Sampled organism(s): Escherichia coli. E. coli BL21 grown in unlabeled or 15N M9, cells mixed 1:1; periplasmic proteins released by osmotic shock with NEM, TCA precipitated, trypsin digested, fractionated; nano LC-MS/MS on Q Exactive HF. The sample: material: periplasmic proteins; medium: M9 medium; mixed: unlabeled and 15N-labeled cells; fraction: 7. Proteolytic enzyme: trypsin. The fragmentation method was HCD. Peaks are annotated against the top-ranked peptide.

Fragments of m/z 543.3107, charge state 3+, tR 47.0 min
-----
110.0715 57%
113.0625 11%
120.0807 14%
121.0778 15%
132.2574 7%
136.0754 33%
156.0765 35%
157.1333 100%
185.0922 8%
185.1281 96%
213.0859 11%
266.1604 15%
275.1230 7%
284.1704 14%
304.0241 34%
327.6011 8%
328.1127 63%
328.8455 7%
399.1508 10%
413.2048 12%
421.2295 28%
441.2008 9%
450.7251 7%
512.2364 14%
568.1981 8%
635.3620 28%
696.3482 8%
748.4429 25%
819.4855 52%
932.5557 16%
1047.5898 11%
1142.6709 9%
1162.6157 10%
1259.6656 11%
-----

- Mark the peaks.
  y2 +HK: 284.1704
y3 +H: 421.2295
y5 +TL: 635.3620
y6 +I: 748.4429
y7 +A: 819.4855
y8 +I: 932.5557
y9 +D: 1047.5898
y10 +D: 1162.6157
y11 +P: 1259.6656
b2 +IA: 185.1281
b7: 696.3482
y2-H2O: 266.1604
a2: 157.1333
internal-PD-CO: 185.0922
internal-PD: 213.0859
internal-HH: 275.1230
internal-PDD: 328.1127
internal-APDD: 399.1508
internal-PDDIA: 512.2364
imm H: 110.0715

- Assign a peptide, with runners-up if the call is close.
  IAIAPDDIAITLHHK
Probability correct: 0.99

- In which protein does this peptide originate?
  Bifunctional polymyxin resistance protein ArnA (arnA, P77398), residues 150 to 164.

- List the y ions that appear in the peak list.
  y2, y3, y5, y6, y7, y8, y9, y10 and y11.

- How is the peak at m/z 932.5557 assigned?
  Peak at m/z 932.5557, assigned y8: the last 8 residues (IAITLHHK), charge 1+.

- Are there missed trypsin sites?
  No, none.